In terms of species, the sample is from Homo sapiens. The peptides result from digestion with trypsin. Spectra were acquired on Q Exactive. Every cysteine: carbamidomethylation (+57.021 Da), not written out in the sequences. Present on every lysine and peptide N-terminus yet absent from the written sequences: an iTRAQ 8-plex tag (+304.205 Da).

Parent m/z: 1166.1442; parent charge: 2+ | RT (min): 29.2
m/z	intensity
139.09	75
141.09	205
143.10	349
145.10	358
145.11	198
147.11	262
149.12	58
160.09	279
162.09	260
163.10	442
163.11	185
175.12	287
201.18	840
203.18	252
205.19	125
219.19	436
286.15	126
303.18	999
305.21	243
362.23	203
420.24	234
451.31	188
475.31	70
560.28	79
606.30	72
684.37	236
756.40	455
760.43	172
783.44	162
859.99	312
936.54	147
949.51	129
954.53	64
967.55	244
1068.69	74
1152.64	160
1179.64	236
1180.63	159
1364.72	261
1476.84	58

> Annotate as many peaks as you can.
175.12 = y1+ +R, 303.18 = y2+ +Q, 560.28 = y5+ +AAD, 756.40 = y7+ +PV, 954.53 = y9+ +VV, 1179.64 = y11+ +PQ, 1364.72 = y13+ +GQ, 420.24 = b1+ +D, 967.55 = b3+ +KD, 1152.64 = b5+ +GQ, 286.15 = y2-NH3+, 305.21 = intact tag

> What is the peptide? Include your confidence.
DKDGQPQVVPVAADQR, 99%

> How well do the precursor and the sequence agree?
A theoretical m/z of 1166.1475 puts the error at -2.8 ppm.

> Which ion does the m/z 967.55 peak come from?
The peak at m/z 967.55 belongs to b3+, i.e. the first 3 residues (DKD), charge 1+.

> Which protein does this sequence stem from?
Tenascin-X (TNXB, P22105), residues 1510 to 1525.

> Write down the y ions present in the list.
y1, y2, y5, y7, y9, y11 and y13.